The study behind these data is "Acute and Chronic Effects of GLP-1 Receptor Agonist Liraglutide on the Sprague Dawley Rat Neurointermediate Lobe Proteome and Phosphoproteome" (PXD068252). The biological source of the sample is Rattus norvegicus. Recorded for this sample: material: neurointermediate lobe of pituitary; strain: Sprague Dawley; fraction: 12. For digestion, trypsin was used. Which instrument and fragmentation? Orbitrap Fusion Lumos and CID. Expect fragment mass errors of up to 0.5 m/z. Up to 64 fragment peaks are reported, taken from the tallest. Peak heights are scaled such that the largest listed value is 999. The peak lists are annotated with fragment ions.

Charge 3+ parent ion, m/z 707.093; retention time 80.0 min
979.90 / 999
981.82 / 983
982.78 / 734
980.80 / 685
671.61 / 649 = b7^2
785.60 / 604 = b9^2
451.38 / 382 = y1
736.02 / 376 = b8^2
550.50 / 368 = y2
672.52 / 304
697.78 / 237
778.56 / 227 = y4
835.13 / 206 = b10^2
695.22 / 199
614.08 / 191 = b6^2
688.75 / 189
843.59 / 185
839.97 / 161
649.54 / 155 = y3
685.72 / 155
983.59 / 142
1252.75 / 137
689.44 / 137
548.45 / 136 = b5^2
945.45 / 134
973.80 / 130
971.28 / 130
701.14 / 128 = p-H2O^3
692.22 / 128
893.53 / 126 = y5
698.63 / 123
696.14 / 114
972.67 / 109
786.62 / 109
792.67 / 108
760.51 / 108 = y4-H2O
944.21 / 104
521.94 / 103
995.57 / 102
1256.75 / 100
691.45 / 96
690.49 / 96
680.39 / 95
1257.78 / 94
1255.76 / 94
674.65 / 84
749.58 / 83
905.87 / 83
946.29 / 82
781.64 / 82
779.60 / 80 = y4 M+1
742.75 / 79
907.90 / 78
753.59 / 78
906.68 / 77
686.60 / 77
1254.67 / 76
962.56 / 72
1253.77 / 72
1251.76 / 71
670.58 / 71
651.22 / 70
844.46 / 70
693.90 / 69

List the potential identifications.
(+304.21)-GTK(+304.21)SLMDEVVK(+304.21) [98%]